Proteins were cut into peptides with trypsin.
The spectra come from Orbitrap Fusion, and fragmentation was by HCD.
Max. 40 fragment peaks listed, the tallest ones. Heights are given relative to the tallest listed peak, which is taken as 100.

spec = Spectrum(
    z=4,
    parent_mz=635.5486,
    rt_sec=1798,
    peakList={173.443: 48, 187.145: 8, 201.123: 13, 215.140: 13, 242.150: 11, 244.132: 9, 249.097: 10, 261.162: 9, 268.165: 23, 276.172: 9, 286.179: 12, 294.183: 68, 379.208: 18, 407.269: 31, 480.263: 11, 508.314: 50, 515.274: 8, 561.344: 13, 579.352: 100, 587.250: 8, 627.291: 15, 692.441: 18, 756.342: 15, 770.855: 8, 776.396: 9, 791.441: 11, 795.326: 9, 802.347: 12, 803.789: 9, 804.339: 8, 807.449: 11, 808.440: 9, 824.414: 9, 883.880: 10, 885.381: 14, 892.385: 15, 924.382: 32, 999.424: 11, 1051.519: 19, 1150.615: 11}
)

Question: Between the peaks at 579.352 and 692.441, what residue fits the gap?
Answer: The gap amounts to 113.089; the matching residue is leucine or isoleucine (L/I) at residue mass 113.084.

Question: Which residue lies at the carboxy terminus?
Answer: It is lysine (K).

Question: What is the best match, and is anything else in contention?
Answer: IQHTM[Oxidation]EENM[Oxidation]DKVDEDIATLFK
How sure: 99%
Could also be: nothing close

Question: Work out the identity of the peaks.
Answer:
m/z 187.145: int(TL-CO)
m/z 215.140: int(TL)
m/z 242.150: b2
m/z 244.132: int(DK)
m/z 261.162: int(LF)
m/z 268.165: int(IAT-H2O)
m/z 276.172: y2-H2O
m/z 286.179: int(IAT)
m/z 294.183: y2
m/z 379.208: b3
m/z 407.269: y3
m/z 480.263: b4
m/z 508.314: y4
m/z 561.344: y5-H2O
m/z 579.352: y5
m/z 627.291: b5
m/z 692.441: y6
m/z 756.342: b6
m/z 802.347: b13^2+
m/z 807.449: y7
m/z 885.381: b7
m/z 924.382: b15^2+
m/z 999.424: b8
m/z 1051.519: y9
m/z 1150.615: y10

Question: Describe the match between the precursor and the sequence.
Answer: The error is +1.4 ppm, given a calculated m/z of 635.5477.